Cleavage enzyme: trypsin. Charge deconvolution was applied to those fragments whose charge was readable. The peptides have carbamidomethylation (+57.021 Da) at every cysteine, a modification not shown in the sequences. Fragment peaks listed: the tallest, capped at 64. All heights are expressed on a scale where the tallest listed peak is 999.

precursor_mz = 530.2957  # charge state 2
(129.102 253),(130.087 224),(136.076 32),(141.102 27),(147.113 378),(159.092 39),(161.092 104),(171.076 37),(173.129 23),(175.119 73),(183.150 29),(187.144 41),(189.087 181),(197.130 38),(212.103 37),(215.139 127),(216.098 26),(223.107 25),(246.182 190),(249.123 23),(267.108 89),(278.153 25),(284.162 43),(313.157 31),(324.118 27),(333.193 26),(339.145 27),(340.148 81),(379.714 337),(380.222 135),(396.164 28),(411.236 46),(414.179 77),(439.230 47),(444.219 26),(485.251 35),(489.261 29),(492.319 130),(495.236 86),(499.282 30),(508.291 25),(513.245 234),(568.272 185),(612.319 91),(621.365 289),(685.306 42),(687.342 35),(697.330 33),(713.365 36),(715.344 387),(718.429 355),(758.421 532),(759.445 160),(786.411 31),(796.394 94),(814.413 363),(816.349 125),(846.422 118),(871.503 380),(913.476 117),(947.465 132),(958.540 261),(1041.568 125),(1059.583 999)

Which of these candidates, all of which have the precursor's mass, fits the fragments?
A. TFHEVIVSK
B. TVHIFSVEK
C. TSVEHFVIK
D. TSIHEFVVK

D, i.e. TSIHEFVVK.

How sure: near certain
Fragment annotation: 147.113 = y1 +K, 246.182 = y2 +V, 492.319 = y4 +FV, 621.365 = y5 +E, 758.421 = y6 +H, 379.714 = y6²⁺, 871.503 = y7 +I, 958.540 = y8 +S, 189.087 = b2 +TS, 439.230 = b4 +IH, 568.272 = b5 +E, 715.344 = b6 +F, 814.413 = b7 +V, 913.476 = b8 +V, 129.102 = y1-H2O, 130.087 = y1-NH3, 171.076 = b2-H2O, 284.162 = b3-H2O, 697.330 = b6-H2O, 796.394 = b7-H2O, 161.092 = a2, 411.236 = a4, 786.411 = a7, 1059.583 = precursor, 267.108 = int HE, 396.164 = int HEF-H2O, 414.179 = int HEF, 513.245 = int HEFV